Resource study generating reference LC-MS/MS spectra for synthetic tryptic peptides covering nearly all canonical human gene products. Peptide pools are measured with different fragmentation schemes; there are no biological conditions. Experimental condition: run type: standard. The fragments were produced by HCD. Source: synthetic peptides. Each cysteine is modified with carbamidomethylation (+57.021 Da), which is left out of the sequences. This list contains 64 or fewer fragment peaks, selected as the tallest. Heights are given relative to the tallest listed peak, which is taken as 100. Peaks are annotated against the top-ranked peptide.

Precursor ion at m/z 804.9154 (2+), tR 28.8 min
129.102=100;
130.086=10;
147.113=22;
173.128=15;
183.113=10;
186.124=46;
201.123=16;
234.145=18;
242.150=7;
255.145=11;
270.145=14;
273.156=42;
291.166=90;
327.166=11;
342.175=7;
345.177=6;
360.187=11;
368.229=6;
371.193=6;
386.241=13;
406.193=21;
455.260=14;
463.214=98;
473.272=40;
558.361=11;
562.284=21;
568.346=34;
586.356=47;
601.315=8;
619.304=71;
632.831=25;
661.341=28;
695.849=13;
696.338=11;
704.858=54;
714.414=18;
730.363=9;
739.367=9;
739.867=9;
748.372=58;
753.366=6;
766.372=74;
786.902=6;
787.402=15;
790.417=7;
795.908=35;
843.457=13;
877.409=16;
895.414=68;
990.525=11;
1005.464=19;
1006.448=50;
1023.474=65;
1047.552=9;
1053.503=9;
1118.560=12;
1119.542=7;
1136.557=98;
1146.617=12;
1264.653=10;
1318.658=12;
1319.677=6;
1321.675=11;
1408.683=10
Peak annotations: 129.102 is y1-H2O | 463.214 is y5 | 1136.557 is y11 | 291.166 is y3 | 766.372 is y8 | 619.304 is y7 | 895.414 is y9 | 1023.474 is y10 | 748.372 is y15 2+ | 704.858 is y14 2+ | 1006.448 is y10-NH3 | 586.356 is b6 | 186.124 is internal GK | 273.156 is y3-H2O | 473.272 is b5 | 795.908 is prec-H2O 2+ | 568.346 is b6-H2O | 661.341 is y13 2+ | 632.831 is y12 2+ | 147.113 is y1 | 562.284 is y6 | 406.193 is y4 | 1005.464 is y10-H2O | 714.414 is b7 | 234.145 is y2 | 877.409 is y9-H2O | 201.123 is b2 | 173.128 is a2 | 455.260 is b5-H2O | 270.145 is b3-H2O | 843.457 is b8 | 386.241 is internal SGKL | 695.849 is y14-H2O 2+ | 1318.658 is b13 | 1146.617 is b11 | 360.187 is internal SSGK | 558.361 is a6 | 1321.675 is y13 | 696.338 is y14-NH3 2+ | 327.166 is b4-H2O | 990.525 is b9 | 1264.653 is y12 | 130.086 is y1-NH3 | 183.113 is b2-H2O | 739.867 is y15-NH3 2+ | 739.367 is y15-H2O 2+ | 1047.552 is b10 | 242.150 is internal LQ | 345.177 is b4 | 371.193 is internal LQE
Putative IDs:
* LSSGKLQEFGVGDGSK, almost certain, 99%
PTMs: none
Theoretical neutral mass: 1607.8155 Da
Cleavages seen: 15 of 15
Observed mass: 1607.816 Da